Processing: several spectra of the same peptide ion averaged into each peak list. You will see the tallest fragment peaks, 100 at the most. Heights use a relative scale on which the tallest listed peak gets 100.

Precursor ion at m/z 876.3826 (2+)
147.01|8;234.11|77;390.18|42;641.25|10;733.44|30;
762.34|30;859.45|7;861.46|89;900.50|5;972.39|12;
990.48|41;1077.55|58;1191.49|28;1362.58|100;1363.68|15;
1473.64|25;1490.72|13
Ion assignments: y1 (147.01); a2 (234.11); b3 (390.18); y7 (733.44); b7 (762.34); y9 (861.46); y10-H2O (972.39); y10 (990.48); y11 (1077.55); y12 (1191.49); y14 (1362.58); y14 isotope (1363.68); b15-H2O or y15-NH3 (1473.64); y15 (1490.72)
Sequence: NFQGNNSEGADAQTGNK, 0.99
Molecular formula: C69H106N24O30; Theoretical neutral mass: 1750.7507 Da; Explained intensity: 96%; Cleavages seen: 8 of 16; Protein: Outer membrane porin F (ompF, P02931); Protein's organism: Escherichia coli

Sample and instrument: The sample originates from Escherichia coli. Ions fragmented via HCD. Expect fragment mass errors of up to 0.5 m/z.